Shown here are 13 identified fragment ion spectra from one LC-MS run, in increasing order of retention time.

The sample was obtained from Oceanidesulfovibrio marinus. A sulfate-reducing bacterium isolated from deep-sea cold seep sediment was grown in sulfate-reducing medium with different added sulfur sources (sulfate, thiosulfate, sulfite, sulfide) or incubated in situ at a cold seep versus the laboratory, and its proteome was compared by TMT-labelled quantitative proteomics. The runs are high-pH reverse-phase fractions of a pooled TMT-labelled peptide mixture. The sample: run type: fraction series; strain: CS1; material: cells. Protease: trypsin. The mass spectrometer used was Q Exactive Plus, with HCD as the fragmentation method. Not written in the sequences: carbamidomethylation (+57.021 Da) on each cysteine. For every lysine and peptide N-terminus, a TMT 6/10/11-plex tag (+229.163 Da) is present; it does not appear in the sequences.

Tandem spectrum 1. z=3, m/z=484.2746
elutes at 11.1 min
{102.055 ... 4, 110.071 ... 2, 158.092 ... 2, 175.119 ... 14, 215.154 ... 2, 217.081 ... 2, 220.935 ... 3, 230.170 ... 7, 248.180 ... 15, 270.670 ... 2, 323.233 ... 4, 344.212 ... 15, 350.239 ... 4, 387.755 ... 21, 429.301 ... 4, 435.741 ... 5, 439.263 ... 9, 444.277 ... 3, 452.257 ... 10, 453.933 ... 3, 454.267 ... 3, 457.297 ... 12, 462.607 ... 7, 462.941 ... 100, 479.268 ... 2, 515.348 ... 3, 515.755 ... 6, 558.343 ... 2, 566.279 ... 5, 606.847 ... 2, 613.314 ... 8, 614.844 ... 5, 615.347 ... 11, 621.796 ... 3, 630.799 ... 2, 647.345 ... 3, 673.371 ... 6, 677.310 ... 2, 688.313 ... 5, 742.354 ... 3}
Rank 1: AM[Oxidation]NDEIKR (90%)
Mass error: +0.3 ppm
Explained intensity: 53%
From protein: Outer membrane protein assembly factor BamA (bamA, A0A6P1ZCM2)
Position in protein: 197-204
Observed mass: 1449.802 Da
Residues the ladder does not order: A1-D4, I6-K7
Interpreted peaks:
{102.055 ... 4 E immonium, 110.071 ... 2 unknown, 158.092 ... 2 y1-NH3, 175.119 ... 14 y1, 215.154 ... 2 unknown, 217.081 ... 2 unknown, 220.935 ... 3 unknown, 230.170 ... 7 tag ion, 248.180 ... 15 unknown, 270.670 ... 2 unknown, 323.233 ... 4 y3^2, 344.212 ... 15 unknown, 350.239 ... 4 unknown, 387.755 ... 21 y4^2, 429.301 ... 4 unknown, 435.741 ... 5 unknown, 439.263 ... 9 unknown, 444.277 ... 3 unknown, 452.257 ... 10 unknown, 453.933 ... 3 unknown, 454.267 ... 3 unknown, 457.297 ... 12 unknown, 462.607 ... 7 unknown, 462.941 ... 100 prec-CH4SO^3, 479.268 ... 2 unknown, 515.348 ... 3 y2-NH3, 515.755 ... 6 unknown, 558.343 ... 2 unknown, 566.279 ... 5 unknown, 606.847 ... 2 unknown, 613.314 ... 8 b4-CH4SO, 614.844 ... 5 unknown, 615.347 ... 11 unknown, 621.796 ... 3 unknown, 630.799 ... 2 unknown, 647.345 ... 3 unknown, 673.371 ... 6 unknown, 677.310 ... 2 b4, 688.313 ... 5 unknown, 742.354 ... 3 b5-CH4SO}

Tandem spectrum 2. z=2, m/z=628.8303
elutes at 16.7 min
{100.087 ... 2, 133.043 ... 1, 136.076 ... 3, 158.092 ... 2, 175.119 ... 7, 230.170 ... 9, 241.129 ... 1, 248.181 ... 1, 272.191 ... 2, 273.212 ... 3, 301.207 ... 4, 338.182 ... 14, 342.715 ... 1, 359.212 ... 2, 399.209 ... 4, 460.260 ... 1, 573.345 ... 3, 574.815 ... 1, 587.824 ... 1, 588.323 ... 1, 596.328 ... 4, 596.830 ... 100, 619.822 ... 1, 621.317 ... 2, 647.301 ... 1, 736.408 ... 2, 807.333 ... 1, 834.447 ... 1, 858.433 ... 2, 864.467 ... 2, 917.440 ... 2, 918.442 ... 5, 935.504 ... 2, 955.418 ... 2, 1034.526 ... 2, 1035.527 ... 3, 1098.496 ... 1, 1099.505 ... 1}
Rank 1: ETIYQAM[Oxidation]R (90%)
Mass error: +2.1 ppm
Explained intensity: 68%
From protein: XdhC family protein (DQK91_11385, A0A6P1ZHF5)
Position in protein: 327-334
Observed mass: 1255.646 Da
Residues the ladder does not order: none
Interpreted peaks:
{100.087 ... 2 unknown, 133.043 ... 1 unknown, 136.076 ... 3 Y immonium, 158.092 ... 2 y1-NH3, 175.119 ... 7 y1, 230.170 ... 9 tag ion, 241.129 ... 1 unknown, 248.181 ... 1 unknown, 272.191 ... 2 unknown, 273.212 ... 3 unknown, 301.207 ... 4 unknown, 338.182 ... 14 unknown, 342.715 ... 1 unknown, 359.212 ... 2 b1, 399.209 ... 4 unknown, 460.260 ... 1 b2, 573.345 ... 3 b3, 574.815 ... 1 unknown, 587.824 ... 1 unknown, 588.323 ... 1 unknown, 596.328 ... 4 unknown, 596.830 ... 100 prec-CH4SO^2, 619.822 ... 1 prec-H2O^2, 621.317 ... 2 unknown, 647.301 ... 1 unknown, 736.408 ... 2 b4, 807.333 ... 1 unknown, 834.447 ... 1 y7-CH4SO, 858.433 ... 2 unknown, 864.467 ... 2 b5, 917.440 ... 2 unknown, 918.442 ... 5 unknown, 935.504 ... 2 b6, 955.418 ... 2 unknown, 1034.526 ... 2 unknown, 1035.527 ... 3 unknown, 1098.496 ... 1 unknown, 1099.505 ... 1 unknown}

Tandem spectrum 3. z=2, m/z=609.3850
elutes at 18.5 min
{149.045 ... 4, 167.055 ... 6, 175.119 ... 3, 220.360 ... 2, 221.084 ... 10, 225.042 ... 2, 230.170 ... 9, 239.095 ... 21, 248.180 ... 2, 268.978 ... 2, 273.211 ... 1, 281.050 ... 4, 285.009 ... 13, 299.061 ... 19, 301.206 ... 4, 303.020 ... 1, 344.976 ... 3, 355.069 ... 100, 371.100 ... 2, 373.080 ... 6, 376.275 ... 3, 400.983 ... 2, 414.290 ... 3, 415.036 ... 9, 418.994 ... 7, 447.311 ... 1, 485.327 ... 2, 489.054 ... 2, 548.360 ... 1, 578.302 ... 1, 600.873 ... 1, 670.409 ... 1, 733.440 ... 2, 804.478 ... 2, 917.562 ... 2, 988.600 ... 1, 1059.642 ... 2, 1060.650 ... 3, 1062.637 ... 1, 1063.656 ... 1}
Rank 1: ALAGQTAK (90%)
Mass error: +0.8 ppm
Explained intensity: 13%
From protein: Type III pantothenate kinase (coaX, A0ABX6NI80)
Position in protein: 164-171
Observed mass: 1216.755 Da
Residues the ladder does not order: G4-Q5
Interpreted peaks:
{149.045 ... 4 unknown, 167.055 ... 6 unknown, 175.119 ... 3 unknown, 220.360 ... 2 unknown, 221.084 ... 10 unknown, 225.042 ... 2 unknown, 230.170 ... 9 tag ion, 239.095 ... 21 unknown, 248.180 ... 2 unknown, 268.978 ... 2 unknown, 273.211 ... 1 a1, 281.050 ... 4 unknown, 285.009 ... 13 unknown, 299.061 ... 19 unknown, 301.206 ... 4 b1, 303.020 ... 1 unknown, 344.976 ... 3 unknown, 355.069 ... 100 unknown, 371.100 ... 2 unknown, 373.080 ... 6 unknown, 376.275 ... 3 y1, 400.983 ... 2 unknown, 414.290 ... 3 b2, 415.036 ... 9 unknown, 418.994 ... 7 unknown, 447.311 ... 1 y2, 485.327 ... 2 b3, 489.054 ... 2 unknown, 548.360 ... 1 y3, 578.302 ... 1 unknown, 600.873 ... 1 prec-NH3^2, 670.409 ... 1 b5, 733.440 ... 2 y5, 804.478 ... 2 y6, 917.562 ... 2 y7, 988.600 ... 1 unknown, 1059.642 ... 2 unknown, 1060.650 ... 3 unknown, 1062.637 ... 1 unknown, 1063.656 ... 1 unknown}

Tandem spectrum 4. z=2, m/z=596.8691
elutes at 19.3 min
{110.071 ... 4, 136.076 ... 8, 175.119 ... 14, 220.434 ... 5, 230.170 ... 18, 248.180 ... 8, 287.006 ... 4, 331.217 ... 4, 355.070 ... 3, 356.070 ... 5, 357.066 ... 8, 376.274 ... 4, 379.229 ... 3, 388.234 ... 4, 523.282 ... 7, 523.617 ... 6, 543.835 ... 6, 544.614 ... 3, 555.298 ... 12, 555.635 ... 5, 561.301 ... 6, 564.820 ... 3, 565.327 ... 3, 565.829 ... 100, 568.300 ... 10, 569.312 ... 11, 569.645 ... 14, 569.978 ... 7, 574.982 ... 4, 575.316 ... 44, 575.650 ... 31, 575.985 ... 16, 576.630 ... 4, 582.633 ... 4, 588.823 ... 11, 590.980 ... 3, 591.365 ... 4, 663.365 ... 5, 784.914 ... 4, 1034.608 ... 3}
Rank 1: TASLGASK (90%)
Mass error: +0.6 ppm
Explained intensity: 7%
Observed mass: 1191.724 Da
Residues the ladder does not order: A2-L4, G5-S7
Interpreted peaks:
{110.071 ... 4 unknown, 136.076 ... 8 unknown, 175.119 ... 14 unknown, 220.434 ... 5 unknown, 230.170 ... 18 tag ion, 248.180 ... 8 unknown, 287.006 ... 4 unknown, 331.217 ... 4 b1, 355.070 ... 3 unknown, 356.070 ... 5 unknown, 357.066 ... 8 unknown, 376.274 ... 4 y1, 379.229 ... 3 unknown, 388.234 ... 4 unknown, 523.282 ... 7 unknown, 523.617 ... 6 unknown, 543.835 ... 6 unknown, 544.614 ... 3 unknown, 555.298 ... 12 unknown, 555.635 ... 5 unknown, 561.301 ... 6 unknown, 564.820 ... 3 unknown, 565.327 ... 3 unknown, 565.829 ... 100 unknown, 568.300 ... 10 unknown, 569.312 ... 11 unknown, 569.645 ... 14 unknown, 569.978 ... 7 unknown, 574.982 ... 4 unknown, 575.316 ... 44 unknown, 575.650 ... 31 unknown, 575.985 ... 16 unknown, 576.630 ... 4 unknown, 582.633 ... 4 unknown, 588.823 ... 11 unknown, 590.980 ... 3 unknown, 591.365 ... 4 y4, 663.365 ... 5 unknown, 784.914 ... 4 unknown, 1034.608 ... 3 unknown}

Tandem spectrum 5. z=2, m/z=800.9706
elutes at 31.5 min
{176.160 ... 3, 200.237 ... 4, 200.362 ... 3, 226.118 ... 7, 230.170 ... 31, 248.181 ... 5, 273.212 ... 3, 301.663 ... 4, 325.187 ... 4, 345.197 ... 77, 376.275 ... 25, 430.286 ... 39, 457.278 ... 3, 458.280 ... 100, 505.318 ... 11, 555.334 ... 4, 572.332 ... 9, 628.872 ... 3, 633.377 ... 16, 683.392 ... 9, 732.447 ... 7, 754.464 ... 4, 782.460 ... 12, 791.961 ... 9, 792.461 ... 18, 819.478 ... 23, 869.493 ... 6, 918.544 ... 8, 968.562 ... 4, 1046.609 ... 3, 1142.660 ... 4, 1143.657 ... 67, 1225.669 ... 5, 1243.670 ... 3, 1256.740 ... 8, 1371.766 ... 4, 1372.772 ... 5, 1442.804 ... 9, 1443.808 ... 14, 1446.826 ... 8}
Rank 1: DIPQVSVQEK (99%)
Mass error: +1.8 ppm
Explained intensity: 88%
Observed mass: 1599.927 Da
Residues the ladder does not order: none
Interpreted peaks:
{176.160 ... 3 unknown, 200.237 ... 4 unknown, 200.362 ... 3 unknown, 226.118 ... 7 int. PQ, 230.170 ... 31 tag ion, 248.181 ... 5 unknown, 273.212 ... 3 unknown, 301.663 ... 4 unknown, 325.187 ... 4 int. PQV, 345.197 ... 77 b1, 376.275 ... 25 y1, 430.286 ... 39 a2, 457.278 ... 3 unknown, 458.280 ... 100 b2, 505.318 ... 11 y2, 555.334 ... 4 b3, 572.332 ... 9 y8^2, 628.872 ... 3 y9^2, 633.377 ... 16 y3, 683.392 ... 9 b4, 732.447 ... 7 y4, 754.464 ... 4 a5, 782.460 ... 12 b5, 791.961 ... 9 prec-H2O^2, 792.461 ... 18 prec-NH3^2, 819.478 ... 23 y5, 869.493 ... 6 b6, 918.544 ... 8 y6, 968.562 ... 4 b7, 1046.609 ... 3 y7, 1142.660 ... 4 unknown, 1143.657 ... 67 y8, 1225.669 ... 5 b9, 1243.670 ... 3 unknown, 1256.740 ... 8 y9, 1371.766 ... 4 unknown, 1372.772 ... 5 unknown, 1442.804 ... 9 unknown, 1443.808 ... 14 unknown, 1446.826 ... 8 unknown}

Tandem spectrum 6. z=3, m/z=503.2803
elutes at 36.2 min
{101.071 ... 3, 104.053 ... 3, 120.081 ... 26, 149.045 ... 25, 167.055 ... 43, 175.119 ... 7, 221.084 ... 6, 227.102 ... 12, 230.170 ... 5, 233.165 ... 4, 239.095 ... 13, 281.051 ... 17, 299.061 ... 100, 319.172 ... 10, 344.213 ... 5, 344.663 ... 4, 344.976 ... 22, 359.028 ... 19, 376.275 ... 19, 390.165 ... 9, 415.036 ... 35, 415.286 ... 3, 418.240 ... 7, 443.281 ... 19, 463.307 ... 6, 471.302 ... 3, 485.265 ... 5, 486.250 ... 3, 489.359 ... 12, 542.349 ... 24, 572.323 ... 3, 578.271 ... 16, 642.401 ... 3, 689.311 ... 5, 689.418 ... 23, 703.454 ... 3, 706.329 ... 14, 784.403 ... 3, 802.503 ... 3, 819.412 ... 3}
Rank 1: NVVFIQCVGSR (99%)
Mass error: +0.7 ppm
Explained intensity: 32%
From protein: Disulfide reductase (DQK91_21720, A0A6P1ZBR9)
Position in protein: 382-392
Observed mass: 1506.819 Da
Residues the ladder does not order: G9-S10
Interpreted peaks:
{101.071 ... 3 Q immonium, 104.053 ... 3 unknown, 120.081 ... 26 F immonium, 149.045 ... 25 unknown, 167.055 ... 43 unknown, 175.119 ... 7 y1, 221.084 ... 6 unknown, 227.102 ... 12 unknown, 230.170 ... 5 tag ion, 233.165 ... 4 unknown, 239.095 ... 13 unknown, 281.051 ... 17 unknown, 299.061 ... 100 unknown, 319.172 ... 10 y3, 344.213 ... 5 b1, 344.663 ... 4 y6-H2O^2, 344.976 ... 22 unknown, 359.028 ... 19 unknown, 376.275 ... 19 unknown, 390.165 ... 9 unknown, 415.036 ... 35 unknown, 415.286 ... 3 a2, 418.240 ... 7 y4, 443.281 ... 19 b2, 463.307 ... 6 unknown, 471.302 ... 3 unknown, 485.265 ... 5 unknown, 486.250 ... 3 unknown, 489.359 ... 12 unknown, 542.349 ... 24 b3, 572.323 ... 3 unknown, 578.271 ... 16 y5, 642.401 ... 3 unknown, 689.311 ... 5 unknown, 689.418 ... 23 b4, 703.454 ... 3 unknown, 706.329 ... 14 y6, 784.403 ... 3 unknown, 802.503 ... 3 b5, 819.412 ... 3 y7}

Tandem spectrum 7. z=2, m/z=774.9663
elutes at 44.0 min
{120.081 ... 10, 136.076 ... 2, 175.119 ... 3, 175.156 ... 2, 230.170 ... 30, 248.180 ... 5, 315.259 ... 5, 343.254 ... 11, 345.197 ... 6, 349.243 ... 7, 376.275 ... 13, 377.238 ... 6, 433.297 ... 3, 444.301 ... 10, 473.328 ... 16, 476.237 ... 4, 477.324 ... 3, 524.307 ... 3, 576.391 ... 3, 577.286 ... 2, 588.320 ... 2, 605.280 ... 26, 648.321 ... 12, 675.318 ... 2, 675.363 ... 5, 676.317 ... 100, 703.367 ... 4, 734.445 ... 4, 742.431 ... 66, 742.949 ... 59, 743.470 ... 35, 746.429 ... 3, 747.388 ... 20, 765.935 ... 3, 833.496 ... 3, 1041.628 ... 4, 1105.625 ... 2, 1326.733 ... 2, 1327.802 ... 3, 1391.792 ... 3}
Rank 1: ITPLM[Oxidation]FQPK (90%)
Mass error: +1.9 ppm
Explained intensity: 20%
Observed mass: 1547.918 Da
Residues the ladder does not order: P3-Q7
Interpreted peaks:
{120.081 ... 10 F immonium, 136.076 ... 2 unknown, 175.119 ... 3 unknown, 175.156 ... 2 unknown, 230.170 ... 30 tag ion, 248.180 ... 5 unknown, 315.259 ... 5 a1, 343.254 ... 11 b1, 345.197 ... 6 unknown, 349.243 ... 7 unknown, 376.275 ... 13 y1, 377.238 ... 6 unknown, 433.297 ... 3 unknown, 444.301 ... 10 b2, 473.328 ... 16 y2, 476.237 ... 4 unknown, 477.324 ... 3 unknown, 524.307 ... 3 unknown, 576.391 ... 3 unknown, 577.286 ... 2 unknown, 588.320 ... 2 unknown, 605.280 ... 26 unknown, 648.321 ... 12 unknown, 675.318 ... 2 unknown, 675.363 ... 5 unknown, 676.317 ... 100 unknown, 703.367 ... 4 unknown, 734.445 ... 4 unknown, 742.431 ... 66 unknown, 742.949 ... 59 unknown, 743.470 ... 35 unknown, 746.429 ... 3 unknown, 747.388 ... 20 unknown, 765.935 ... 3 unknown, 833.496 ... 3 unknown, 1041.628 ... 4 y7-CH4SO, 1105.625 ... 2 y7, 1326.733 ... 2 unknown, 1327.802 ... 3 unknown, 1391.792 ... 3 unknown}

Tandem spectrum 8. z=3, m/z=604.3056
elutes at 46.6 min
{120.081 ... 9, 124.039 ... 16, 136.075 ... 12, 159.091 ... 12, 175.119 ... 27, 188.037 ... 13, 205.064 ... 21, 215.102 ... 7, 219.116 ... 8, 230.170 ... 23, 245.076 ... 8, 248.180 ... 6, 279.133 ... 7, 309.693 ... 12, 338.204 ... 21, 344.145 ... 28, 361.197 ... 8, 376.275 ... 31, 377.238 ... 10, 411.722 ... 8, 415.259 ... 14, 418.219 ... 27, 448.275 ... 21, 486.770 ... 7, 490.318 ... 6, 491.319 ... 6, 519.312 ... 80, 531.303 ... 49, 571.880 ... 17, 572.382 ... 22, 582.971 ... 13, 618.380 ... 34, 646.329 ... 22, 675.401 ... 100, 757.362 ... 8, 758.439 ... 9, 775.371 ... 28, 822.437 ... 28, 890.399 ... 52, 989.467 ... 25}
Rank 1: FAAVGM[Oxidation]VDEDLGWR (99%)
Mass error: +1.5 ppm
Explained intensity: 77%
Observed mass: 1809.895 Da
Residues the ladder does not order: none
Interpreted peaks:
{120.081 ... 9 F immonium, 124.039 ... 16 unknown, 136.075 ... 12 unknown, 159.091 ... 12 W immonium, 175.119 ... 27 y1, 188.037 ... 13 unknown, 205.064 ... 21 int. GM[Oxidation], 215.102 ... 7 int. VD, 219.116 ... 8 unknown, 230.170 ... 23 tag ion, 245.076 ... 8 int. DE, 248.180 ... 6 unknown, 279.133 ... 7 unknown, 309.693 ... 12 unknown, 338.204 ... 21 unknown, 344.145 ... 28 int. VDE, 361.197 ... 8 y2, 376.275 ... 31 unknown, 377.238 ... 10 b1, 411.722 ... 8 unknown, 415.259 ... 14 unknown, 418.219 ... 27 y3, 448.275 ... 21 b2, 486.770 ... 7 unknown, 490.318 ... 6 unknown, 491.319 ... 6 a3, 519.312 ... 80 b3, 531.303 ... 49 y4, 571.880 ... 17 unknown, 572.382 ... 22 unknown, 582.971 ... 13 prec-CH4SO^3, 618.380 ... 34 b4, 646.329 ... 22 y5, 675.401 ... 100 b5, 757.362 ... 8 y6-H2O, 758.439 ... 9 b6-CH4SO, 775.371 ... 28 y6, 822.437 ... 28 b6, 890.399 ... 52 y7, 989.467 ... 25 y8}

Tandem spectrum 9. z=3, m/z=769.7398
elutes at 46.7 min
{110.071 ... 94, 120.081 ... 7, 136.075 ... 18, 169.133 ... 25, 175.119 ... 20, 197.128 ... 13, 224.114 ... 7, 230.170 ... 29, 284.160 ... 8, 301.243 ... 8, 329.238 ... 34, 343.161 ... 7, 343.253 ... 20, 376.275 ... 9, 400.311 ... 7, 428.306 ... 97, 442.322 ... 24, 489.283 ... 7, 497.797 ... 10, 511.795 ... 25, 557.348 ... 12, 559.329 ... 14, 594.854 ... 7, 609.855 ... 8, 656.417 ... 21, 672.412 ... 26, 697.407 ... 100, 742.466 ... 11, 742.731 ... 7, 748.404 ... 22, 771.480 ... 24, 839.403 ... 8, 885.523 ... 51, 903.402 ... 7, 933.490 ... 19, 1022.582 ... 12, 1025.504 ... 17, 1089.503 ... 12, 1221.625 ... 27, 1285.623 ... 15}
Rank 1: SELLVNHPVSVASM[Oxidation]FFER (90%)
Mass error: +1.9 ppm
Explained intensity: 48%
Observed mass: 2306.198 Da
Residues the ladder does not order: S1-L3, P8-V9, S10-V11, A12-E17
Interpreted peaks:
{110.071 ... 94 H immonium, 120.081 ... 7 F immonium, 136.075 ... 18 unknown, 169.133 ... 25 unknown, 175.119 ... 20 y1, 197.128 ... 13 unknown, 224.114 ... 7 unknown, 230.170 ... 29 tag ion, 284.160 ... 8 int. PVS, 301.243 ... 8 unknown, 329.238 ... 34 unknown, 343.161 ... 7 unknown, 343.253 ... 20 unknown, 376.275 ... 9 unknown, 400.311 ... 7 unknown, 428.306 ... 97 unknown, 442.322 ... 24 unknown, 489.283 ... 7 unknown, 497.797 ... 10 unknown, 511.795 ... 25 b7^2, 557.348 ... 12 unknown, 559.329 ... 14 b3, 594.854 ... 7 unknown, 609.855 ... 8 b9^2, 656.417 ... 21 unknown, 672.412 ... 26 b4, 697.407 ... 100 unknown, 742.466 ... 11 unknown, 742.731 ... 7 unknown, 748.404 ... 22 prec-CH4SO^3, 771.480 ... 24 b5, 839.403 ... 8 y7-CH4SO, 885.523 ... 51 b6, 903.402 ... 7 y7, 933.490 ... 19 unknown, 1022.582 ... 12 b7, 1025.504 ... 17 y9-CH4SO, 1089.503 ... 12 y9, 1221.625 ... 27 y11-CH4SO, 1285.623 ... 15 y11}

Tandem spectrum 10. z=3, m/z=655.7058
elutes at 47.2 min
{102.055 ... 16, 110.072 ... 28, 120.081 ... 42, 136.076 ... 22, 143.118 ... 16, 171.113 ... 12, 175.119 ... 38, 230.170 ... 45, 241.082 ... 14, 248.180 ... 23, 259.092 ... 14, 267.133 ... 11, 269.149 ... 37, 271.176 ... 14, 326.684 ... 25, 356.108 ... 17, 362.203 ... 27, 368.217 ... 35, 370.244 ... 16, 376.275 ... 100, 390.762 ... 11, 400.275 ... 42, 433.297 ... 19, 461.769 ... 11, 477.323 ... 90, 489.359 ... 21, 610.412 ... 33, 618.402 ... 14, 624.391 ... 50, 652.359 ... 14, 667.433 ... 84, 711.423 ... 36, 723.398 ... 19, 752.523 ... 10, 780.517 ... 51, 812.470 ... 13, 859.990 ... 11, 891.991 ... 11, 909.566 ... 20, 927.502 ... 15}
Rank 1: GLPIGIEEDTSFTK (99%)
Mass error: +4.3 ppm
Explained intensity: 63%
Observed mass: 1964.096 Da
Residues the ladder does not order: G1-L2, P3-I4
Interpreted peaks:
{102.055 ... 16 E immonium, 110.072 ... 28 unknown, 120.081 ... 42 F immonium, 136.076 ... 22 unknown, 143.118 ... 16 int. IG-CO, 171.113 ... 12 int. IG, 175.119 ... 38 unknown, 230.170 ... 45 tag ion, 241.082 ... 14 int. EE-H2O, 248.180 ... 23 unknown, 259.092 ... 14 int. EE, 267.133 ... 11 unknown, 269.149 ... 37 unknown, 271.176 ... 14 unknown, 326.684 ... 25 unknown, 356.108 ... 17 unknown, 362.203 ... 27 unknown, 368.217 ... 35 unknown, 370.244 ... 16 unknown, 376.275 ... 100 y1, 390.762 ... 11 unknown, 400.275 ... 42 b2, 433.297 ... 19 unknown, 461.769 ... 11 unknown, 477.323 ... 90 y2, 489.359 ... 21 unknown, 610.412 ... 33 b4, 618.402 ... 14 unknown, 624.391 ... 50 y3, 652.359 ... 14 unknown, 667.433 ... 84 b5, 711.423 ... 36 y4, 723.398 ... 19 unknown, 752.523 ... 10 a6, 780.517 ... 51 b6, 812.470 ... 13 y5, 859.990 ... 11 unknown, 891.991 ... 11 unknown, 909.566 ... 20 b7, 927.502 ... 15 y6}

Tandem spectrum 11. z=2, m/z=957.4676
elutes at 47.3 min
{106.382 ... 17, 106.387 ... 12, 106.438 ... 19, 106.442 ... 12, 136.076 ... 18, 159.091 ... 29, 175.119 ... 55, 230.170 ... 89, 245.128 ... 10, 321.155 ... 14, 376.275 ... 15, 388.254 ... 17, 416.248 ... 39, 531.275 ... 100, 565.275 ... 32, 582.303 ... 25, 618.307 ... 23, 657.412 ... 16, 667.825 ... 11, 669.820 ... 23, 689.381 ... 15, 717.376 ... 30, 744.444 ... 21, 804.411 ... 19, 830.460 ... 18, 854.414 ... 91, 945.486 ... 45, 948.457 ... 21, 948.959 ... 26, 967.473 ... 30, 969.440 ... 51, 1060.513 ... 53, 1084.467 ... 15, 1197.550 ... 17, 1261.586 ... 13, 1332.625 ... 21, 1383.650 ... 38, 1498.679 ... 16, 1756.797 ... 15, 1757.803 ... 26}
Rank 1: WDSVLDDSNAPFYR (99%)
Mass error: +2.5 ppm
Explained intensity: 80%
From protein: Acetate--CoA ligase (acs, A0ABX6NGL9)
Position in protein: 80-93
Observed mass: 1912.921 Da
Residues the ladder does not order: S8-N9, P11-Y13
Interpreted peaks:
{106.382 ... 17 unknown, 106.387 ... 12 unknown, 106.438 ... 19 unknown, 106.442 ... 12 unknown, 136.076 ... 18 Y immonium, 159.091 ... 29 W immonium, 175.119 ... 55 y1, 230.170 ... 89 tag ion, 245.128 ... 10 int. PF, 321.155 ... 14 y2-NH3, 376.275 ... 15 unknown, 388.254 ... 17 a1, 416.248 ... 39 b1, 531.275 ... 100 b2, 565.275 ... 32 y4-NH3, 582.303 ... 25 y4, 618.307 ... 23 b3, 657.412 ... 16 unknown, 667.825 ... 11 unknown, 669.820 ... 23 unknown, 689.381 ... 15 a4, 717.376 ... 30 b4, 744.444 ... 21 unknown, 804.411 ... 19 unknown, 830.460 ... 18 b5, 854.414 ... 91 y7, 945.486 ... 45 b6, 948.457 ... 21 prec-H2O^2, 948.959 ... 26 prec-NH3^2, 967.473 ... 30 unknown, 969.440 ... 51 y8, 1060.513 ... 53 b7, 1084.467 ... 15 y9, 1197.550 ... 17 y10, 1261.586 ... 13 b9, 1332.625 ... 21 b10, 1383.650 ... 38 y12, 1498.679 ... 16 y13, 1756.797 ... 15 unknown, 1757.803 ... 26 unknown}

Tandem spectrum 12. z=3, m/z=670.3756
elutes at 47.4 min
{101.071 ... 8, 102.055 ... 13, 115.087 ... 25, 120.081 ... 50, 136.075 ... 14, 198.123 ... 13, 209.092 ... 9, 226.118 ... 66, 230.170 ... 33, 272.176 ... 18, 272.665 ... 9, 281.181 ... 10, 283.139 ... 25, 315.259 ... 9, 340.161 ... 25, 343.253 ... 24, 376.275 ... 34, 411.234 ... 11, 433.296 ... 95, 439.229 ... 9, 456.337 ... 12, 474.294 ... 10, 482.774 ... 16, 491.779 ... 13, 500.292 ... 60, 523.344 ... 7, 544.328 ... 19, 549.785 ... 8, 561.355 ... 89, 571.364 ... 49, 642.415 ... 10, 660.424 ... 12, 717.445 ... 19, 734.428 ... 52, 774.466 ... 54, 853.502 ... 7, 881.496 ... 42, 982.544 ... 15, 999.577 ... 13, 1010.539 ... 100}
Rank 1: IIDYFEPQGGVQGK (99%)
Mass error: +0.7 ppm
Explained intensity: 91%
From protein: UDP-glucose 6-dehydrogenase (DQK91_06730, A0A6P1ZMD2)
Position in protein: 306-319
Observed mass: 2008.105 Da
Residues the ladder does not order: P7-Q8
Interpreted peaks:
{101.071 ... 8 Q immonium, 102.055 ... 13 E immonium, 115.087 ... 25 unknown, 120.081 ... 50 F immonium, 136.075 ... 14 Y immonium, 198.123 ... 13 int. PQ-CO, 209.092 ... 9 unknown, 226.118 ... 66 int. PQ, 230.170 ... 33 tag ion, 272.176 ... 18 unknown, 272.665 ... 9 y3-NH3^2, 281.181 ... 10 y3^2, 283.139 ... 25 int. PQG, 315.259 ... 9 a1, 340.161 ... 25 int. PQGG, 343.253 ... 24 b1, 376.275 ... 34 y1, 411.234 ... 11 unknown, 433.296 ... 95 y2, 439.229 ... 9 int. PQGGV, 456.337 ... 12 b2, 474.294 ... 10 unknown, 482.774 ... 16 unknown, 491.779 ... 13 y8-NH3^2, 500.292 ... 60 y8^2, 523.344 ... 7 unknown, 544.328 ... 19 y3-NH3, 549.785 ... 8 unknown, 561.355 ... 89 y3, 571.364 ... 49 b3, 642.415 ... 10 y4-H2O, 660.424 ... 12 y4, 717.445 ... 19 y5, 734.428 ... 52 b4, 774.466 ... 54 y6, 853.502 ... 7 a5, 881.496 ... 42 b5, 982.544 ... 15 y8-NH3, 999.577 ... 13 y8, 1010.539 ... 100 b6}

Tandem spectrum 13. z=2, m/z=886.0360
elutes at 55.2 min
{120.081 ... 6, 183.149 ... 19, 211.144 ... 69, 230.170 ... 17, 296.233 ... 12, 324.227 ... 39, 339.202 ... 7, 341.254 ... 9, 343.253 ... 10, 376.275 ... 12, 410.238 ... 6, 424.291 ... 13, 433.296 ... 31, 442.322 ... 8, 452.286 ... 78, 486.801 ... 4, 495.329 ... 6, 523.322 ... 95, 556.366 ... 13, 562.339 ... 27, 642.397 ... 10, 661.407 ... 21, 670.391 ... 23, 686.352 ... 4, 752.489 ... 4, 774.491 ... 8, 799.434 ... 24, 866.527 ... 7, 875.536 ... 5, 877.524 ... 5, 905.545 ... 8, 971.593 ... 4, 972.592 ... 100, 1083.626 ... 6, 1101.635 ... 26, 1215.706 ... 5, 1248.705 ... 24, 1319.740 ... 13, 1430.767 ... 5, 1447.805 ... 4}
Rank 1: IVNPVNPWVFK (90%)
Mass error: -1.3 ppm
Explained intensity: 15%
Observed mass: 1770.057 Da
Residues the ladder does not order: P4-V5, P7-F10
Interpreted peaks:
{120.081 ... 6 F immonium, 183.149 ... 19 unknown, 211.144 ... 69 unknown, 230.170 ... 17 tag ion, 296.233 ... 12 unknown, 324.227 ... 39 unknown, 339.202 ... 7 unknown, 341.254 ... 9 unknown, 343.253 ... 10 b1, 376.275 ... 12 y1, 410.238 ... 6 unknown, 424.291 ... 13 unknown, 433.296 ... 31 unknown, 442.322 ... 8 b2, 452.286 ... 78 unknown, 486.801 ... 4 unknown, 495.329 ... 6 unknown, 523.322 ... 95 unknown, 556.366 ... 13 b3, 562.339 ... 27 unknown, 642.397 ... 10 unknown, 661.407 ... 21 unknown, 670.391 ... 23 unknown, 686.352 ... 4 unknown, 752.489 ... 4 b5, 774.491 ... 8 unknown, 799.434 ... 24 unknown, 866.527 ... 7 b6, 875.536 ... 5 unknown, 877.524 ... 5 prec-NH3^2, 905.545 ... 8 y5, 971.593 ... 4 unknown, 972.592 ... 100 unknown, 1083.626 ... 6 unknown, 1101.635 ... 26 y7-NH3, 1215.706 ... 5 y8, 1248.705 ... 24 unknown, 1319.740 ... 13 unknown, 1430.767 ... 5 unknown, 1447.805 ... 4 unknown}